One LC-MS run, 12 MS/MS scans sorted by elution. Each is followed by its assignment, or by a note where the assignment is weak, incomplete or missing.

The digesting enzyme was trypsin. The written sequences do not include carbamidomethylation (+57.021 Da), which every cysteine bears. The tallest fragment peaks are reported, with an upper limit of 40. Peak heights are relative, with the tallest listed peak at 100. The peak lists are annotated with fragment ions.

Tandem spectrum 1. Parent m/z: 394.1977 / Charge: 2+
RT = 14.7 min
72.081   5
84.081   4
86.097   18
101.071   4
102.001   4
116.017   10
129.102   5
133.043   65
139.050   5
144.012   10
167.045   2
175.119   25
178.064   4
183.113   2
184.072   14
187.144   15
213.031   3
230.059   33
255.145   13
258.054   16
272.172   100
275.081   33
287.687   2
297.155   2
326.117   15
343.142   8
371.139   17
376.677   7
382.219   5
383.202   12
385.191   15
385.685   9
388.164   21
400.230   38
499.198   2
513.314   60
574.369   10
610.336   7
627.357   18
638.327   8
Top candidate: no reliable match

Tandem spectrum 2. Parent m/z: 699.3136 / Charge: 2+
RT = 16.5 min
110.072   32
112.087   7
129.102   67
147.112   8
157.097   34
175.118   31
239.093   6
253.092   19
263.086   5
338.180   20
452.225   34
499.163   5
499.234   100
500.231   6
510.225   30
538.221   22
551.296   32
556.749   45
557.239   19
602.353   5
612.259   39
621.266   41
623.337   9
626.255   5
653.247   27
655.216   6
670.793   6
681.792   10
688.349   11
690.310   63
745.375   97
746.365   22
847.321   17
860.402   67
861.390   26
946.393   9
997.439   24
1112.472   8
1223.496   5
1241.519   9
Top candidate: unknown

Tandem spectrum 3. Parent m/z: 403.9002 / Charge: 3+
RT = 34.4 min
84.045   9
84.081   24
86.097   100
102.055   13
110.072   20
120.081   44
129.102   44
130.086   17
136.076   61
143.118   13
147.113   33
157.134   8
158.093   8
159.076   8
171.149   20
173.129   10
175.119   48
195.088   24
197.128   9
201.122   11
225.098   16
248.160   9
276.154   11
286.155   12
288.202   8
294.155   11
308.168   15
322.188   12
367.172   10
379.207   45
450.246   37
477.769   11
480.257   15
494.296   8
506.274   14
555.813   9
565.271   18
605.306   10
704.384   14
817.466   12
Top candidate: not identified

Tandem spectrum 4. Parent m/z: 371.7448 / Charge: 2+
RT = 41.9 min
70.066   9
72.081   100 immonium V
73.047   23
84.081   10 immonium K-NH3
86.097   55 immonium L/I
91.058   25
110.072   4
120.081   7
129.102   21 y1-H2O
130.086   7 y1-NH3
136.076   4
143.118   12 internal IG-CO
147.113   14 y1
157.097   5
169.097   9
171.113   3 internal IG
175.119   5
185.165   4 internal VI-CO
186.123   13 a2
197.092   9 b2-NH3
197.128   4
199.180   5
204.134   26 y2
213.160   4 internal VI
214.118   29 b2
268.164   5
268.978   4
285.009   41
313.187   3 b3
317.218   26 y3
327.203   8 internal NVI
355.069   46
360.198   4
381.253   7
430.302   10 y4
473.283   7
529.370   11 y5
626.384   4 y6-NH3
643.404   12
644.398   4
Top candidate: VNVIIGK
Posterior probability: 95%
Runners-up: n/a

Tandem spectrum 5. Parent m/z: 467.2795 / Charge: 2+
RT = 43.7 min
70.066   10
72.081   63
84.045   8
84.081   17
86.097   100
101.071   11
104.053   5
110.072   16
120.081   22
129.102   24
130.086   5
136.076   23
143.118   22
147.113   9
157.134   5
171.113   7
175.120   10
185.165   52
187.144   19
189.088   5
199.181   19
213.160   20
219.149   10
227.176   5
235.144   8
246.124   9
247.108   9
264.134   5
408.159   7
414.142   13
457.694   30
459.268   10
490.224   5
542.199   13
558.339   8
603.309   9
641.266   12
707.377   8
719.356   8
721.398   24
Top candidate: unassigned

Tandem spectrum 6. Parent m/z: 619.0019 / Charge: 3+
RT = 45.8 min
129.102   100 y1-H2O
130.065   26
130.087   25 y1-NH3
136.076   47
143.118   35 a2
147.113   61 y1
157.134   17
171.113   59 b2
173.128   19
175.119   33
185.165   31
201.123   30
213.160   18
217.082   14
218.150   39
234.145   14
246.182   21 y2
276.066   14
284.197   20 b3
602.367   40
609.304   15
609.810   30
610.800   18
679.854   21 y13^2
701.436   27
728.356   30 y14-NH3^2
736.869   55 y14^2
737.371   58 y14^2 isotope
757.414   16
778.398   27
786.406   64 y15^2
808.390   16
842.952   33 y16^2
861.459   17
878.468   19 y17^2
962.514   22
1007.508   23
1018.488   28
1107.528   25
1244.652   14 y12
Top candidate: VAIVNNGAEEEKGNALVK
Posterior probability: 90%
Runners-up: n/a

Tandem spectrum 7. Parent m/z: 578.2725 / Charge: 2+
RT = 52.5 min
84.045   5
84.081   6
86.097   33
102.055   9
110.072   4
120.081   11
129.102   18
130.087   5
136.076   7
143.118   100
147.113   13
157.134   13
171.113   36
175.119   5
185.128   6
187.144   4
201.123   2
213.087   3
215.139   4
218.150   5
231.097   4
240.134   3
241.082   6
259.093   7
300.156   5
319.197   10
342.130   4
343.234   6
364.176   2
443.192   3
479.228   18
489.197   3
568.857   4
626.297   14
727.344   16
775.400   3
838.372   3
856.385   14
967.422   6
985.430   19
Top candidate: no peptide assigned

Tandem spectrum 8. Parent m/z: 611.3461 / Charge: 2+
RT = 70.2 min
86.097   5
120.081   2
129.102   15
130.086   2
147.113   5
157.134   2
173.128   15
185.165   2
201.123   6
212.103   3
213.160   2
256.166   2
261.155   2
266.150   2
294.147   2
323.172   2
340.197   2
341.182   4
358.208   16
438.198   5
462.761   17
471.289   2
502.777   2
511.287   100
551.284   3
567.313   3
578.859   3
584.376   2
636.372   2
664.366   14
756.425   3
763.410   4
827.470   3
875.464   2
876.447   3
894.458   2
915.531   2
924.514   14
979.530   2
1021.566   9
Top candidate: no reliable match

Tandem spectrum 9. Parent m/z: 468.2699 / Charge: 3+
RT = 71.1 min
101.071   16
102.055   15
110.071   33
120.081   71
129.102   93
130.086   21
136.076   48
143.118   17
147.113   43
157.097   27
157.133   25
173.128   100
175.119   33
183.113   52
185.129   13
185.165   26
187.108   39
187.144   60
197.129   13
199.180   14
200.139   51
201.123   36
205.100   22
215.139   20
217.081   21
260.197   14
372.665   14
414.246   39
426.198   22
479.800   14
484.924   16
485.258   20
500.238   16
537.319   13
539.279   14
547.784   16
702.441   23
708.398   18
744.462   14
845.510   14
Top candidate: no confident match

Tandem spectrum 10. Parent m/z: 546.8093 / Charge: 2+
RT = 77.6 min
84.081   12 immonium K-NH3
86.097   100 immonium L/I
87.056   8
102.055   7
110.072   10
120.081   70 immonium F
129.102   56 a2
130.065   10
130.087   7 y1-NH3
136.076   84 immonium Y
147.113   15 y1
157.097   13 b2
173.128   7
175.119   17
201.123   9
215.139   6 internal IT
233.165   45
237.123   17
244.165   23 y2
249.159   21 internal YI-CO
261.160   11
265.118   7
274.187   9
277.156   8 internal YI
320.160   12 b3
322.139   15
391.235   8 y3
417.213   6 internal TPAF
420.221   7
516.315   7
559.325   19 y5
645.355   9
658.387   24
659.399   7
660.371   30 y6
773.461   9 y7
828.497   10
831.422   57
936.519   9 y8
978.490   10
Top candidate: GVYITPAFPK
Posterior probability: 95%
Runners-up: n/a
Probable second peptide in the scan: LFGEEIEVR [z=2] - y1 175.119, b2 261.160, y2 274.187, y4 516.315, y5 645.355, y7 831.422, y8 978.490

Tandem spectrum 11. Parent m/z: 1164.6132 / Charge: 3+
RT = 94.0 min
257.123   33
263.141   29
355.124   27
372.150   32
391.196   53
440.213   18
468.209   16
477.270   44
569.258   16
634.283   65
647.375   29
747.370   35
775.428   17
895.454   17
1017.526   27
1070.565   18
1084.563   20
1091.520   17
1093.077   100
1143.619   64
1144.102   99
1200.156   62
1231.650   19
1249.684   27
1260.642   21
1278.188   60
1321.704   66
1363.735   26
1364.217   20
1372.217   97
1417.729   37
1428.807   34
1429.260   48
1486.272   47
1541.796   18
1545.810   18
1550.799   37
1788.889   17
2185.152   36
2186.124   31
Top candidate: unassigned

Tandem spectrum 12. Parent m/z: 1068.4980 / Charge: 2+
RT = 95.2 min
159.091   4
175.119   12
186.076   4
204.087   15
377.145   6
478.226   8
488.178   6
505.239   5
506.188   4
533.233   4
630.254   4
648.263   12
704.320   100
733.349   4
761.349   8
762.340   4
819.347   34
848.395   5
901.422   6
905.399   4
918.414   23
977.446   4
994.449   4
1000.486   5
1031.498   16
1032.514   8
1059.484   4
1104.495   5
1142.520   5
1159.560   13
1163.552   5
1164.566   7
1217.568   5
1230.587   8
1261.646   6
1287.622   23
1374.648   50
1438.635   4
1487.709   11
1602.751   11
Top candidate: none found